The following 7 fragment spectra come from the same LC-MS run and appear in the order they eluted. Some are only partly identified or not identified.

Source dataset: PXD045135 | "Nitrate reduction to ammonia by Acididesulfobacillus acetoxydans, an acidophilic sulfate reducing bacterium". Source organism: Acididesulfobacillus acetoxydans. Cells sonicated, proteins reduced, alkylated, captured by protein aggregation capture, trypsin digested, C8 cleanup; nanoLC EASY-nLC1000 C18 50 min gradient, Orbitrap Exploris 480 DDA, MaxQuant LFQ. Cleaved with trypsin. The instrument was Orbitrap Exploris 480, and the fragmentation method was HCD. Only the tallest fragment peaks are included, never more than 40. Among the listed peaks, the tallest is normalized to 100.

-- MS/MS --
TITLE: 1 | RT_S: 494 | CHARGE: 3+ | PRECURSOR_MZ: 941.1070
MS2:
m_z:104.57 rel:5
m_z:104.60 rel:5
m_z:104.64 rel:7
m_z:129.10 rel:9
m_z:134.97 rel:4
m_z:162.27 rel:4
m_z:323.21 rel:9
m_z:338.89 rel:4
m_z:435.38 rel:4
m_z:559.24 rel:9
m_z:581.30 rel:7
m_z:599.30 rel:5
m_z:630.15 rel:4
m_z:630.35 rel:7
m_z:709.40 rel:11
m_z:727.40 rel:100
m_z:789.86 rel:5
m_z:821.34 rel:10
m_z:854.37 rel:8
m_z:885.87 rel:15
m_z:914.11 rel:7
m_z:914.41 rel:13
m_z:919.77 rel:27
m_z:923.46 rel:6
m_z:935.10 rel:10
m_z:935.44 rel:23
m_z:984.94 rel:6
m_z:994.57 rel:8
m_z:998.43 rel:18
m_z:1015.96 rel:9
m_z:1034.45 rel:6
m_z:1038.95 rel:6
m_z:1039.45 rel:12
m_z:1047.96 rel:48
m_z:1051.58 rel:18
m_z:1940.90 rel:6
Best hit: KGEEDYRSEGGM[Oxidation]TGQEGPAVPPKEEK
ID confidence: 90%
Formula: C117H185N33O46S | Calculated monoisotopic mass: 2820.2872 Da | Source protein: Transcription termination/antitermination protein NusA (nusA, A0A8S0X0F1) | Measured neutral mass: 2820.299 Da | Order taken from the database: K1-D5, Y6-Q15, P18-A19, P22-K26
Peak labels: 630.35 y5 | 727.40 y6 | 994.57 y9 | 1051.58 y10 | 559.24 b5 | 821.34 b15++ | 885.87 b16++ | 998.43 b19++ | 1047.96 b20++ | 129.10 y1-H2O | 709.40 y6-H2O | 1038.95 b20-H2O++ | 1039.45 b20-NH3++ | 935.10 prec-H2O+++ | 935.44 prec-NH3+++ | 323.21 int PPK | 581.30 int PPKEE

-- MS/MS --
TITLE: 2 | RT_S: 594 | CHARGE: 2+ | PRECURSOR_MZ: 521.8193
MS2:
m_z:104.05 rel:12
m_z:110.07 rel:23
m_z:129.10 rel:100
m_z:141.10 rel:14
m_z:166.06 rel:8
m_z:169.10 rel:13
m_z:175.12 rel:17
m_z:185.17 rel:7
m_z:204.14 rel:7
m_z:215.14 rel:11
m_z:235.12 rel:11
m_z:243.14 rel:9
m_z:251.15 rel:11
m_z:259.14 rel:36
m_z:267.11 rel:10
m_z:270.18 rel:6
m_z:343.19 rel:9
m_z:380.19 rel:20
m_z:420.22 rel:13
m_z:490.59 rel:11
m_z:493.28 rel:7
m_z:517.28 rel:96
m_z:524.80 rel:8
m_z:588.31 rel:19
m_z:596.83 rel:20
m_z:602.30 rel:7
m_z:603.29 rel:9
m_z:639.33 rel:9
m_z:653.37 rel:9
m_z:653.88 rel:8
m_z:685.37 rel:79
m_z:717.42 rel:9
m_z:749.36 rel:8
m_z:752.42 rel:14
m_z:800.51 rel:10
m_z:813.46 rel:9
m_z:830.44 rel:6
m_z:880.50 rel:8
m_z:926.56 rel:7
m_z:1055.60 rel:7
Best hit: LEAVKNALGK
ID confidence: 60%
Measured neutral mass: 1041.624 Da
Peak labels: 204.14 y2 | 800.51 y8 | 243.14 b2 | 129.10 y1-H2O | 215.14 a2
Probably mixed in: MKLHELKPAPGSTR (3+, m/z 522.29): 175.12 y1 | 420.22 y4 | 517.28 y5 | 588.31 y6 | 685.37 y7 | 752.42 b6 | 813.46 y8 | 880.50 b7

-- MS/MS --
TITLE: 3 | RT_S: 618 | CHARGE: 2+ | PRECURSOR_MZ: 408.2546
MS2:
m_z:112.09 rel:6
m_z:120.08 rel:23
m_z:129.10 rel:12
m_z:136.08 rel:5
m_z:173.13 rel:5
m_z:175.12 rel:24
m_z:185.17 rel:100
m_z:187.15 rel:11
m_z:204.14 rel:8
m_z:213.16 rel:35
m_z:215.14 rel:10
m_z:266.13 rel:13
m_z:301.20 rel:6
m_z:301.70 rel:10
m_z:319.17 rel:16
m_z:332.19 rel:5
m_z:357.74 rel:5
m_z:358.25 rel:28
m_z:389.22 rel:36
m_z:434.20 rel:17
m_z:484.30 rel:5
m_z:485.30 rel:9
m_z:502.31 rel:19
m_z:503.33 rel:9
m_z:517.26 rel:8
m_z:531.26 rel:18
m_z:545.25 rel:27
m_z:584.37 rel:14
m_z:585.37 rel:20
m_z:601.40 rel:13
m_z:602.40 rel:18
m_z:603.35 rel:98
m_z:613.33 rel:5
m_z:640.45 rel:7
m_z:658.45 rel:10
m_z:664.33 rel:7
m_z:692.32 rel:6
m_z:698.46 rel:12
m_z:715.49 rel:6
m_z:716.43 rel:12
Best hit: VITIGQGK
ID confidence: 99%
Formula: C36H66N10O11 | Calculated monoisotopic mass: 814.4913 Da | Source protein: Histidine ammonia-lyase (hutH, A0A8S0WEK6) | Measured neutral mass: 814.495 Da | Order taken from the database: T3-I4, G7-K8
Peak labels: 204.14 y2 | 332.19 y3 | 389.22 y4 | 603.35 y6 | 716.43 y7 | 213.16 b2 | 129.10 y1-H2O | 185.17 a2 | 187.15 int IT-CO | 215.14 int IT
Probably mixed in: MRAGEFPDGSR (3+, m/z 408.19): 175.12 y1 | 319.17 y3 | 434.20 y4 | 531.26 y5 | 545.25 b5 | 692.32 b6

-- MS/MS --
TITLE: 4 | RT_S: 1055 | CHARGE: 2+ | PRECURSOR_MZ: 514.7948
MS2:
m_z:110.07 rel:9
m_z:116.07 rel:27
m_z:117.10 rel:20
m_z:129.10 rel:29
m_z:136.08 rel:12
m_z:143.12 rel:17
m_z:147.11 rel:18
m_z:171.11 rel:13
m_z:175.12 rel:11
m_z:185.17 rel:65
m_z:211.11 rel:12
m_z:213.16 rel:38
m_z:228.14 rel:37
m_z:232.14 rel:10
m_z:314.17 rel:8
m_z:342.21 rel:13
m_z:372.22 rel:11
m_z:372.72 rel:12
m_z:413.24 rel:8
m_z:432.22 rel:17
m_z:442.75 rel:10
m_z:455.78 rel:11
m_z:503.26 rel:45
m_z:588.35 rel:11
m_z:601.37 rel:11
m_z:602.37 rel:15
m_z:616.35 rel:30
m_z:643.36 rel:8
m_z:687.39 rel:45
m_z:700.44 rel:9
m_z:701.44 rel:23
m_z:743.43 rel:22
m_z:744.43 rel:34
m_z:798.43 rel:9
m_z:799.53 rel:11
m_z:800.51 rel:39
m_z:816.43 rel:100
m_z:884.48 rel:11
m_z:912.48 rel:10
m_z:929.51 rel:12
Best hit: VLEALAAEGR
ID confidence: 99%
Formula: C44H77N13O15 | Calculated monoisotopic mass: 1027.5662 Da | Source protein: Alanine racemase (DEACI_0852, A0A8S0X3L7) | Measured neutral mass: 1027.575 Da | Order taken from the database: A7-E8
Peak labels: 175.12 y1 | 232.14 y2 | 432.22 y4 | 503.26 y5 | 616.35 y6 | 687.39 y7 | 816.43 y8 | 929.51 y9 | 213.16 b2 | 342.21 b3 | 413.24 b4 | 798.43 y8-H2O | 912.48 y9-NH3 | 185.17 a2 | 314.17 int LEA

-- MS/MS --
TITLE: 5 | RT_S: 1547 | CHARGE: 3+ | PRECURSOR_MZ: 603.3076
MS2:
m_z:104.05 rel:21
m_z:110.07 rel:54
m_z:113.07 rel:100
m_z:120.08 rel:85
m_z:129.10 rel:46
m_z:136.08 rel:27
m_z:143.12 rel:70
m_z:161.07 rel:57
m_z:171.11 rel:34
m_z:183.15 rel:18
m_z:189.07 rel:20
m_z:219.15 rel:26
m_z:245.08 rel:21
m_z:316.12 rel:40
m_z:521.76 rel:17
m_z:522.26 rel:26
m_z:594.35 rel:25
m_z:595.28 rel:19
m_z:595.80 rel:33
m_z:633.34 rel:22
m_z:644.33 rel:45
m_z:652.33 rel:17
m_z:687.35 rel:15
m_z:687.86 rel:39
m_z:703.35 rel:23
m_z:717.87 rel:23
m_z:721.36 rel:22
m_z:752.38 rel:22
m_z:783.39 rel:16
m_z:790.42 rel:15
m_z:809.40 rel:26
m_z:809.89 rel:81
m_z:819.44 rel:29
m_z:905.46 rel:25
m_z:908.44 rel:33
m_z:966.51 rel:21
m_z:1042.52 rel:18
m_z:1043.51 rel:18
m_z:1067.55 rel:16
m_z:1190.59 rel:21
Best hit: AVEEGLENFSVYSVHK
ID confidence: 90%
Formula: C81H122N20O27 | Calculated monoisotopic mass: 1806.8788 Da | Source protein: Hydrogenase expression/formation protein HypD (DEACI_0829, A0A8S0XVB3) | Measured neutral mass: 1806.901 Da | Order taken from the database: A1-V2, E3-N8, S10-V11, Y12-K16
Peak labels: 633.34 y5 | 819.44 y7 | 966.51 y8 | 171.11 b2 | 129.10 y1-H2O | 143.12 a2 | 316.12 int EEG | 110.07 imm. H | 120.08 imm. F | 136.08 imm. Y

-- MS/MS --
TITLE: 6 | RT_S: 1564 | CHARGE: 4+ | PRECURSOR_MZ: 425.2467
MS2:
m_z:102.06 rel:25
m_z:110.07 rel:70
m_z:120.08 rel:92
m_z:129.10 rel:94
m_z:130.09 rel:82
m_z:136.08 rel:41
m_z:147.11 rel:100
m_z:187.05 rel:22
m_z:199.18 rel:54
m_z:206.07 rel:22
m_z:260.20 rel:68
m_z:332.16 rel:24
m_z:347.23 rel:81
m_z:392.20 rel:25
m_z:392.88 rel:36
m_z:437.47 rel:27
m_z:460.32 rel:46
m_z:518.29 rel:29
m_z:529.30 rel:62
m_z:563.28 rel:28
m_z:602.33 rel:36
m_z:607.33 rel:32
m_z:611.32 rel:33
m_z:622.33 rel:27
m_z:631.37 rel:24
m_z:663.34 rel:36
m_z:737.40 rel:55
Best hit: KKYGEDKFEIISLK
ID confidence: 90%
Formula: C79H128N18O23 | Calculated monoisotopic mass: 1696.9400 Da | Source protein: Acetylornithine aminotransferase (argD, A0A8S0W224) | Measured neutral mass: 1696.958 Da | Order taken from the database: Y3-I10
Peak labels: 147.11 y1 | 260.20 y2 | 347.23 y3 | 460.32 y4 | 129.10 b2++ | 130.09 y1-NH3 | 611.32 b10-NH3++ | 102.06 imm. E | 120.08 imm. F | 136.08 imm. Y

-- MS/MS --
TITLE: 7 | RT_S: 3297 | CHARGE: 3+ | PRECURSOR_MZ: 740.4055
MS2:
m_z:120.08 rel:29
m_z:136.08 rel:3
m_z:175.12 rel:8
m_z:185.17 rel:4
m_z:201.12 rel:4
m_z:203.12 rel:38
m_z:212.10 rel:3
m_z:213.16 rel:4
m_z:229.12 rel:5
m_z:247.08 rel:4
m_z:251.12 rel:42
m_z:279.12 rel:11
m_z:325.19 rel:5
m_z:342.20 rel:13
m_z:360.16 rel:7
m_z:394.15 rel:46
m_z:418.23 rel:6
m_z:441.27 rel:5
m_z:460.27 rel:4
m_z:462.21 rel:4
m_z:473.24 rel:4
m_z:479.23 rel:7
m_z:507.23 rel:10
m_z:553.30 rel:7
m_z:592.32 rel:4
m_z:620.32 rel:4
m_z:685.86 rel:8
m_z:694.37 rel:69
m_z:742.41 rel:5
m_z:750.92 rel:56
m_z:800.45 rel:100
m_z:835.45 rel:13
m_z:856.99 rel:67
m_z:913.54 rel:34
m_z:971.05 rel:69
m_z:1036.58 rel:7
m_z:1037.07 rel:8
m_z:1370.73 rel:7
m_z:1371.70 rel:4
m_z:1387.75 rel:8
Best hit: FMDLLVLPNILDVFERER
ID confidence: 99%
Formula: C102H163N25O28S | Calculated monoisotopic mass: 2218.1820 Da | Source protein: Stage IV sporulation protein A (DEACI_2607, A0A8S0Y3G1) | Measured neutral mass: 2218.195 Da | Order taken from the database: F1-M2, P8-D12, V13-E15, R16-E17
Peak labels: 175.12 y1 | 460.27 y3 | 835.45 y6 | 418.23 y6++ | 1387.75 y11 | 694.37 y11++ | 750.92 y12++ | 800.45 y13++ | 856.99 y14++ | 913.54 y15++ | 971.05 y16++ | 279.12 b2 | 394.15 b3 | 507.23 b4 | 620.32 b5 | 685.86 y11-NH3++ | 742.41 y12-NH3++ | 251.12 a2 | 479.23 a4 | 592.32 a5 | 185.17 int LV-CO | 201.12 int DL-CO | 212.10 int PN | 213.16 int LV | 229.12 int DL | 247.08 int MD | 325.19 int LPN | 342.20 int DLL | 360.16 int MDL | 441.27 int DLLV | 473.24 int MDLL | 553.30 int PNILD | 120.08 imm. F